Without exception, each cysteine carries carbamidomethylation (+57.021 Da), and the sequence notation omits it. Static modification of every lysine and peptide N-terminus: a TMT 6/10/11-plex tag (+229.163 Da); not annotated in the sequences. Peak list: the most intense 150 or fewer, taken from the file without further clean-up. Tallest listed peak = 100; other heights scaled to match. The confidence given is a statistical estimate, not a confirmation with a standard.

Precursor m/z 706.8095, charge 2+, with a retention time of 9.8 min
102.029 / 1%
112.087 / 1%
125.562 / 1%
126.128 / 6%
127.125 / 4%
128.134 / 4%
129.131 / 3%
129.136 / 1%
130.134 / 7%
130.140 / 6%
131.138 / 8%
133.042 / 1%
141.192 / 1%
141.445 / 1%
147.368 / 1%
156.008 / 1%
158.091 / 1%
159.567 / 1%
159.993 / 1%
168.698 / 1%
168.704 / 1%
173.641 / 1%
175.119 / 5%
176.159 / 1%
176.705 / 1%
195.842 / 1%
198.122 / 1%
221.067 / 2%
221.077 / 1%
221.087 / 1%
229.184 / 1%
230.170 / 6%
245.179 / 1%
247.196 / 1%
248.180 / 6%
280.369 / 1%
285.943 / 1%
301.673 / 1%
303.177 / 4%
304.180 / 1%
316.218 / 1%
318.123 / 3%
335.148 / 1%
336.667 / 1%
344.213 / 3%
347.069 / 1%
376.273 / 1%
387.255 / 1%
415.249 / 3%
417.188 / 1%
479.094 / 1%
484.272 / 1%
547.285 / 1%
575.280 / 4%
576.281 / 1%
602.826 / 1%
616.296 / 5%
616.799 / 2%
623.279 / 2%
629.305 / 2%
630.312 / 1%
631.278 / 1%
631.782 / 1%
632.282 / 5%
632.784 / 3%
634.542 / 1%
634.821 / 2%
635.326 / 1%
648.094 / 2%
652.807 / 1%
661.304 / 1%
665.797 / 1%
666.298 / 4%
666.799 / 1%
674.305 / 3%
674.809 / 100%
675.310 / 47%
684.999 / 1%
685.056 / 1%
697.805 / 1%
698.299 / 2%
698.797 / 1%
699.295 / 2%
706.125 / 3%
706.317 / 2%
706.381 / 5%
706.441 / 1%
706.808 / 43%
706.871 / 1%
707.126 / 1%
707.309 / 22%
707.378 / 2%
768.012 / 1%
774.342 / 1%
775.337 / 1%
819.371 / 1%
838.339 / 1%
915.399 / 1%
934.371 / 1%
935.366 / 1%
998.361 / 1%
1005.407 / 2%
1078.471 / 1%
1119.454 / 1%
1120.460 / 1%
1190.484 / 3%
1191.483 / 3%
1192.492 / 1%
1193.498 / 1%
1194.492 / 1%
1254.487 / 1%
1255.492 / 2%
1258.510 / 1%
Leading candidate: NACPM[+15.9949]CVCR
Estimated confidence: strong, 90%
Chemical formula: C51[13C]4H94N17[15N]O17S4
Precursor mass error: +0.9 ppm
Intensity explained: 75%
Bonds covered: 6 of 8
Source protein: 4Fe-4S dicluster domain-containing protein (DQK91_21730, A0A6P1ZAH7)
Stretches of unproven order: P4-M5, C6-V7
Assigned peaks: 112.087: imm R-NH3, 126.128: tag reporter, 127.125: tag reporter, 128.134: tag reporter, 129.131: tag reporter, 129.136: tag reporter, 130.134: tag reporter, 130.140: tag reporter, 131.138: tag reporter, 133.042: imm C(cam), 158.091: y1-NH3+, 175.119: y1+, 230.170: cleaved tag, 316.218: a1+, 318.123: y2-NH3+, 335.148: y2+, 344.213: b1+, 387.255: a2+, 415.249: b2+, 417.188: y3-NH3+, 547.285: a3+, 575.280: b3+, 576.281: b3+ iso1, 674.809: prec-CH4SO++, 675.310: prec-CH4SO++ iso1, 697.805: prec-H2O++, 698.299: prec-NH3++, 698.797: prec-NH3++ iso1, 706.808: prec++, 707.309: prec++ iso1, 774.342: y6-CH4SO+, 819.371: b5+, 838.339: y6+, 915.399: b6-CH4SO+, 934.371: y7-CH4SO+, 935.366: y7-CH4SO+ iso1, 998.361: y7+, 1005.407: y8-CH4SO+, 1078.471: b7+

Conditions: The biological material was derived from Oceanidesulfovibrio marinus. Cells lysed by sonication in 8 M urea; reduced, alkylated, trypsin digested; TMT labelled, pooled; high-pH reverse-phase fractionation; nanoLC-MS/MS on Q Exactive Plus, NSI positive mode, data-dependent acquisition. Conditions of this sample: run type: fraction series; strain: CS1; material: cells. Protein cleavage by trypsin. Fragmentation was carried out by HCD, with Q Exactive Plus as the instrument.